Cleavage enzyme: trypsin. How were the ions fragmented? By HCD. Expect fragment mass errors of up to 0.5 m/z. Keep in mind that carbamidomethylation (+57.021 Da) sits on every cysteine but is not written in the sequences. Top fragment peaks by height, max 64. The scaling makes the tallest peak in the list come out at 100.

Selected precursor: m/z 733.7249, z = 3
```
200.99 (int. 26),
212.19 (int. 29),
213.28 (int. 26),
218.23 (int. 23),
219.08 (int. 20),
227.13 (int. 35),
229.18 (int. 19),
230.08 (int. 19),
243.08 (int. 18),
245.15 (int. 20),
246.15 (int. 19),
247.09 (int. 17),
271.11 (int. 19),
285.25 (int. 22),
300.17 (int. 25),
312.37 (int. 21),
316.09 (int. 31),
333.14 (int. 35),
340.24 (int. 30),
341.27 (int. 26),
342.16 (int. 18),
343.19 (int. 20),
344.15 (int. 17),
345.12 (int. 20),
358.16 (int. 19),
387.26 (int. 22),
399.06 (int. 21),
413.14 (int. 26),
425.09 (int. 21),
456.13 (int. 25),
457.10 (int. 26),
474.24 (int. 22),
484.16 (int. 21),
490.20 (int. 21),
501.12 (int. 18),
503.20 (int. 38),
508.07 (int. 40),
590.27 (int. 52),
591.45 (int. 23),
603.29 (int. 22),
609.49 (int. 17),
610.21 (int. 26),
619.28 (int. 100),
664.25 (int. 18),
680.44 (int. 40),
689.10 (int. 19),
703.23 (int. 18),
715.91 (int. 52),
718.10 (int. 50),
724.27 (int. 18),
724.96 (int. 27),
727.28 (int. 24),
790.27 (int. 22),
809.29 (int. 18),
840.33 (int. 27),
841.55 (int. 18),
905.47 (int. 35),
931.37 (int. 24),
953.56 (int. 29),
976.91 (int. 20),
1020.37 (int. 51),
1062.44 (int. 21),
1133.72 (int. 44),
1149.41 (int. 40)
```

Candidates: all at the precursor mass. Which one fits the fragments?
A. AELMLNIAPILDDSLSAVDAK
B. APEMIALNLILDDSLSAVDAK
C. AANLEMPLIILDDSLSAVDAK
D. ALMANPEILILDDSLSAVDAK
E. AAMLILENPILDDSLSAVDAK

Answer: D
b and y ion matches: 11 for A, 12 for B, 13 for C, 16 for D and 11 for E.

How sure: 99%
Ions assigned: 200.99 (y2-NH3), 218.23 (y2), 316.09 (b3), 333.14 (y3), 387.26 (b4), 484.16 (b5-NH3), 501.12 (b5), 503.20 (y5), 590.27 (y6), 591.45 (y6 M+1), 680.44 (y13++), 703.23 (y7), 727.28 (b7), 790.27 (y8), 840.33 (b8), 905.47 (y9), 953.56 (b9), 1020.37 (y10), 1133.72 (y11)